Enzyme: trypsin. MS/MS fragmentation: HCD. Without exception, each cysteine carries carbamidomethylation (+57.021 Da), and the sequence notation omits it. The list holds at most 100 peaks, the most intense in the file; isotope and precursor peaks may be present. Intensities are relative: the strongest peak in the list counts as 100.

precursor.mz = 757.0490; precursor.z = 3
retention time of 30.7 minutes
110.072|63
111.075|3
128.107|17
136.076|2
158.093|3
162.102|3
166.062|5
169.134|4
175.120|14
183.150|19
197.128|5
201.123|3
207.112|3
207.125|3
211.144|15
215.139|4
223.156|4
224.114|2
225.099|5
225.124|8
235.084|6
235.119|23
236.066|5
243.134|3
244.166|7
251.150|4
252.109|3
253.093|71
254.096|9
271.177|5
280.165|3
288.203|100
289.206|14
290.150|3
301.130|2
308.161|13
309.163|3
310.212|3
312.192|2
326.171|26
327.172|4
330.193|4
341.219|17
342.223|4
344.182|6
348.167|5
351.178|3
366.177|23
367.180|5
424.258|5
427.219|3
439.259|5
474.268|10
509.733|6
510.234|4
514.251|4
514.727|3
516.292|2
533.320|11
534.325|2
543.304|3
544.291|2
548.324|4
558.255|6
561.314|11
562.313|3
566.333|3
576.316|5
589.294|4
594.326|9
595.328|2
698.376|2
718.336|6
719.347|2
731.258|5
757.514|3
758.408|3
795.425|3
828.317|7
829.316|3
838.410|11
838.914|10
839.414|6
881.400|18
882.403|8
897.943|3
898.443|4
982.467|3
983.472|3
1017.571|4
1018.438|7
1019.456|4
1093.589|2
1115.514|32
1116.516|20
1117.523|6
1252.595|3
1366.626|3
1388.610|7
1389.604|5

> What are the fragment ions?
175.120 is y1 | 288.203 is y2 | 474.268 is y4 | 589.294 is y5 | 718.336 is y6 | 881.400 is y7 | 509.733 is y8²⁺ | 1115.514 is y9 | 558.255 is y9²⁺ | 1366.626 is y11 | 838.410 is y14²⁺ | 243.134 is b2 | 344.182 is b3 | 594.326 is b5 | 1017.571 is b9 | 158.093 is y1-NH3 | 271.177 is y2-NH3 | 897.943 is y15-H2O²⁺ | 225.124 is b2-H2O | 326.171 is b3-H2O | 439.259 is b4-H2O | 576.316 is b5-H2O | 982.467 is b17-H2O²⁺ | 128.107 is a1 | 215.139 is a2 | 566.333 is a5 | 183.150 is internal-PI-CO | 207.125 is internal-HP-CO | 211.144 is internal-PI | 223.156 is internal-LH-CO | 224.114 is internal-NH-CO | 235.119 is internal-HP | 251.150 is internal-LH | 252.109 is internal-NH | 301.130 is internal-HY | 310.212 is internal-PIV | 351.178 is internal-VNH | 424.258 is internal-PIVN | 561.314 is internal-PIVNH | 110.072 is imm H | 136.076 is imm Y | 111.075 is imm H 13C | 289.206 is y2 13C | 327.172 is b3-H2O 13C | 510.234 is y8²⁺ 13C | 562.313 is internal-PIVNH 13C | 595.328 is b5 13C | 838.914 is y14²⁺ 13C | 839.414 is y14²⁺ 13C2 | 882.403 is y7 13C | 898.443 is y15-H2O²⁺ 13C | 1116.516 is y9 13C | 1117.523 is y9 13C2

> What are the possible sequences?
(ac)-LSTLHPIVNHPHYEDADLR
Estimated probability: 0.99
Other candidates: none

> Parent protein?
Probable C-mannosyltransferase DPY19L2 (DPY19L2, Q6NUT2), residues 649 to 667.

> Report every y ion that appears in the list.
y1, y2, y4, y5, y6, y7, y8, y9, y11 and y14.